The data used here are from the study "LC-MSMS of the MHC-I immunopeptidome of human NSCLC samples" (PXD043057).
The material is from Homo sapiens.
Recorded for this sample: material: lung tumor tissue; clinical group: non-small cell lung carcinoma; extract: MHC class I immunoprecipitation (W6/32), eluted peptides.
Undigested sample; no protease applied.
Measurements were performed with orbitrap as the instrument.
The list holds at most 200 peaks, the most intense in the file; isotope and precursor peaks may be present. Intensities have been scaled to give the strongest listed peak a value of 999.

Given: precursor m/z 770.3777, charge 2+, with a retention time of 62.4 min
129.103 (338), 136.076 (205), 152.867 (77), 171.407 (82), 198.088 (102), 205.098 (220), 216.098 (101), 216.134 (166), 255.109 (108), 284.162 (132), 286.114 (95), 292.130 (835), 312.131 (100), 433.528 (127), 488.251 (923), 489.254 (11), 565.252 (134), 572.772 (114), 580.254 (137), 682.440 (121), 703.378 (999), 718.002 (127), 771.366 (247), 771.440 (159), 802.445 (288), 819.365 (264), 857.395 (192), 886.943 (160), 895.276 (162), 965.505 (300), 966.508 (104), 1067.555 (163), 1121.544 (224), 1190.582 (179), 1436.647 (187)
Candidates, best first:
1. GGTGGGSTYVSKPVSW - 0.90
Mods: none
Formula: C68H102N18O23
Calculated mass: 1538.7365 Da
Mass error: +2.8 ppm
Share of listed intensity explained: 62%
Protein: Eukaryotic translation initiation factor 4B (EIF4B, P23588)
Residues: 25-40
Protein's organism: Homo sapiens
Precursor neutral mass: 1538.741 Da
Residues the ladder does not order: G1-T3, G4-T8, S11-K12, P13-V14
Annotated peaks:
ion	m/z
Imm-Y	136.08
b3-H2O	198.09
y1	205.10
b3	216.10
SK internal	216.13
b4-H2O	255.11
PVS internal	284.16
y2	292.13
b5-H2O	312.13
y4	488.25
y4 13C	489.25
y6	703.38
y7	802.45
b10-H2O	819.37
y8	965.51
y8 13C	966.51